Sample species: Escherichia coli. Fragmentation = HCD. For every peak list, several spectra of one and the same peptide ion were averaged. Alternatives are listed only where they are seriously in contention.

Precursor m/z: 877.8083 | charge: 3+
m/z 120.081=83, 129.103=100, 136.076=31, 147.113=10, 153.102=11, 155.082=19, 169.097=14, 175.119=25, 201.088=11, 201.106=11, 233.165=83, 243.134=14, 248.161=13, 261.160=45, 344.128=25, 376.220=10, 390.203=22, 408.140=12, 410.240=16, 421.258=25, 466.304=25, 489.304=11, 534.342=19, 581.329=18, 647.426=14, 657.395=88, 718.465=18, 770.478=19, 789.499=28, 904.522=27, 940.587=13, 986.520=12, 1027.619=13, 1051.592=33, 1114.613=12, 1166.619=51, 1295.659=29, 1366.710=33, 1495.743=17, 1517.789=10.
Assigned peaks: y(1) = 147.113 | y(2) = 248.161 | y(3) = 376.220 | y(4) = 489.304 | y(6) = 657.395 | y(7) = 770.478 | y(9) = 940.587 | y(10) = 1027.619 | b(4) = 466.304 | b(5) = 581.329 | b(8) = 986.520 | b(9) = 1114.613 | y(1)-H2O = 129.103 | int. PMD = 344.128 | int. DYE = 408.140 | int. PALQ = 410.240 | Imm-F = 120.081 | Imm-Y = 136.076
Proposed sequence: E(-18.01)LKLDYELKPMDFSGIIPALQTK, probability 0.99
Modifications: cyclisation to pyroglutamate on E1
Elemental formula: C122H195N27O35S
Calculated monoisotopic mass: 2630.4030 Da
Intensity explained: 48%
Bond coverage: 12 of 22
From protein: Glutamine-binding periplasmic protein (glnH, P0AEQ3)
Protein positions: 60-82
Species: Escherichia coli